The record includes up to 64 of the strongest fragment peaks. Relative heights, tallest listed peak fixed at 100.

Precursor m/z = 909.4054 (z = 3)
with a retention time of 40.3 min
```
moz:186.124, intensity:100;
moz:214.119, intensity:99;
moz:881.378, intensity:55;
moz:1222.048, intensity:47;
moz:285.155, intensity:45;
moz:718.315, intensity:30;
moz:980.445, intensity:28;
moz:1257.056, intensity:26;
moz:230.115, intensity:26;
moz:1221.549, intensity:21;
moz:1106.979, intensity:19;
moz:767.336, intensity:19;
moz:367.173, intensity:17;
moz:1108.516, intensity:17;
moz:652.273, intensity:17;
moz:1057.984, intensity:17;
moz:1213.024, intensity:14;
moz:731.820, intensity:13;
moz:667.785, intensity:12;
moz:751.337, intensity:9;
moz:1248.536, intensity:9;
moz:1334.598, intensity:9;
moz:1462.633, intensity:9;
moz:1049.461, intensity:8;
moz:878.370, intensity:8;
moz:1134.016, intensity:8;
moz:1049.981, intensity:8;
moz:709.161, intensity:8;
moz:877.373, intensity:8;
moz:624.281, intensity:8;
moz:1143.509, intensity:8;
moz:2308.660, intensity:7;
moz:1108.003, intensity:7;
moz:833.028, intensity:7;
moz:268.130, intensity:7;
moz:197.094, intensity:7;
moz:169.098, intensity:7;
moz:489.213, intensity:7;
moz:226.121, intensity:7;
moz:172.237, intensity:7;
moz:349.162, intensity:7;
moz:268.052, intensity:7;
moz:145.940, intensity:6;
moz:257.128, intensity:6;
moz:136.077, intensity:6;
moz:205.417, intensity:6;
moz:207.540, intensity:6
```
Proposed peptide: NVAPDDPDHSITGGNQQVYSTYHPN (0.90)
Modifications: none; Calculated mass: 2725.2005 Da; Cleavages seen: 9 of 24; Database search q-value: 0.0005; From protein: DNA, SC103 (AO090103000073, Q2TYX2); Location: 158-182
Peaks accounted for: 230.12 -> y2, 367.17 -> y3, 718.32 -> y6, 881.38 -> y7, 980.45 -> y8, 1108.52 -> y9, 1057.98 -> y19²⁺, 1221.55 -> y22²⁺, 1257.06 -> y23²⁺, 214.12 -> b2, 285.16 -> b3, 349.16 -> y3-H2O, 1049.46 -> y19-NH3²⁺, 1106.98 -> y20-NH3²⁺, 1213.02 -> y22-NH3²⁺, 1248.54 -> y23-NH3²⁺, 197.09 -> b2-NH3, 268.13 -> b3-NH3, 1143.51 -> b11-H2O, 186.12 -> a2, 169.10 -> int(AP), 489.21 -> int(STYH), 136.08 -> imm. Y, 1222.05 -> y22²⁺ M+1

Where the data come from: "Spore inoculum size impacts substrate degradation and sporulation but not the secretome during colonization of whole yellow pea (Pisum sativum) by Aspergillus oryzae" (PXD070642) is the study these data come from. Organisms in this study: Lathyrus oleraceus and Aspergillus oryzae RIB40. Sample details: material: aqueous extract of colonized pea; time: 7 days; medium: whole yellow pea (solid-state fermentation). Proteins were cut into peptides with trypsin. Spectrometer: Orbitrap Exploris 480.